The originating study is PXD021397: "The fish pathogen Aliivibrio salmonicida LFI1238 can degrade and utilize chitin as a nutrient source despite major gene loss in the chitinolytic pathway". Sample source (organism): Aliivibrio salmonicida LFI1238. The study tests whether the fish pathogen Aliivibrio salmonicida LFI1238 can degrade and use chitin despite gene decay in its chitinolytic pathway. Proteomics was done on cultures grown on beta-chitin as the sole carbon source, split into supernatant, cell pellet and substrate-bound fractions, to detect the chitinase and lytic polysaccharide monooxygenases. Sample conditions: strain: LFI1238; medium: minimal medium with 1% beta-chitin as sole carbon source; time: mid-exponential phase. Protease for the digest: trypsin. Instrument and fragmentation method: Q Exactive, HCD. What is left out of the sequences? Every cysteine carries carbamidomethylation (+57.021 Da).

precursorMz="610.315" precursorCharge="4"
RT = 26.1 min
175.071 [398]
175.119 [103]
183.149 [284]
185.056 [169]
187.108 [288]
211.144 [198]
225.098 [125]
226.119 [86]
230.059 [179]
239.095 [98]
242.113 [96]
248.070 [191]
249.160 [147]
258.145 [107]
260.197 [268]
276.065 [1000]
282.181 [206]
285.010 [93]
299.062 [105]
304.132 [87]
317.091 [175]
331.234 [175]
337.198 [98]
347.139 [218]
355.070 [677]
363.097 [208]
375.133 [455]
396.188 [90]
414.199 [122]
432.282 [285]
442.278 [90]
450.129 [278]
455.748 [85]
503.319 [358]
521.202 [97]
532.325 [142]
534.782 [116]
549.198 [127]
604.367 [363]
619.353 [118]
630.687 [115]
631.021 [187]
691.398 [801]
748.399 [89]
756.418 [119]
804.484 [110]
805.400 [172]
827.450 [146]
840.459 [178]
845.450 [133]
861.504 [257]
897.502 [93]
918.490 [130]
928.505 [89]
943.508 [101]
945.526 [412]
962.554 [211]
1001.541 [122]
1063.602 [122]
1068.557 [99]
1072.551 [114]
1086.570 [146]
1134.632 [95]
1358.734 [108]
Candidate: SSCDVPLALHSHATTGLSTATALK (high, 99%)
Modified residues: only the fixed ones
Elemental formula: C103H172N30O36S
Matched intensity: 52%
Bonds covered: 17 of 23
Measured neutral mass: 2437.231 Da
Peak identities: [(175.071, "b2"), (258.145, "internal-GLS"), (260.197, "y2"), (282.181, "internal-PLA"), (317.091, "b3-H2O"), (331.234, "y3"), (337.198, "y7-H2O(2+)"), (363.097, "internal-SCD"), (375.133, "internal-CDV"), (432.282, "y4"), (450.129, "b4"), (503.319, "y5"), (521.202, "a5"), (532.325, "internal-PLALH"), (549.198, "b5"), (604.367, "y6"), (619.353, "internal-PLALHS"), (630.687, "y19(3+)"), (631.021, "y19(3+) isotope"), (691.398, "y7"), (748.399, "y15(2+)"), (804.484, "y8"), (840.459, "y17(2+)"), (861.504, "y9"), (945.526, "y19(2+)"), (962.554, "y10"), (1063.602, "y11"), (1134.632, "y12"), (1358.734, "y14")]